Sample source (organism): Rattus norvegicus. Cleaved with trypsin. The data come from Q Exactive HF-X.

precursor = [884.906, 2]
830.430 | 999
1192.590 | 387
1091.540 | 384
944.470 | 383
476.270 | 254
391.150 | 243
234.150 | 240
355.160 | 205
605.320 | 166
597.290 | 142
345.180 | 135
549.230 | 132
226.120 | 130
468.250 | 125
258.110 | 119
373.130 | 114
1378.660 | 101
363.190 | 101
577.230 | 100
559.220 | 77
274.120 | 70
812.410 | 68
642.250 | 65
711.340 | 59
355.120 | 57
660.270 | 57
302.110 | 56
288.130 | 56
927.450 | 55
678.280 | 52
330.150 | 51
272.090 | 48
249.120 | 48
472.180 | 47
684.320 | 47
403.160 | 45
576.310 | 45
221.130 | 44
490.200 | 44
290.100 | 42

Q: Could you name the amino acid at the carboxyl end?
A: Lysine (K).

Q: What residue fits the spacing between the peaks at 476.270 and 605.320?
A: The spacing of 129.050 matches glutamate (E), whose residue mass is 129.043.

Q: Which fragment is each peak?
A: 226.120 = int. PQ | 234.150 = y2 | 258.110 = b3-18 | 272.090 = int. SSD-18 | 290.100 = int. SSD | 345.180 = y3-18 | 363.190 = y3 | 373.130 = b4-18 | 391.150 = b4 | 468.250 = int. PQEL | 476.270 = y4 | 549.230 = a5 | 559.220 = b5-18 | 577.230 = b5 | 597.290 = int. PQELE | 605.320 = y5 | 660.270 = b6-18 | 678.280 = b6 | 684.320 = int. PQELES | 812.410 = y7-18 | 830.430 = y7 | 927.450 = y8-17 | 944.470 = y8 | 1091.540 = y9 | 1192.590 = y10 | 1378.660 = y11

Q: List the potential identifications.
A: TSSDWTFNPQELESK - 99%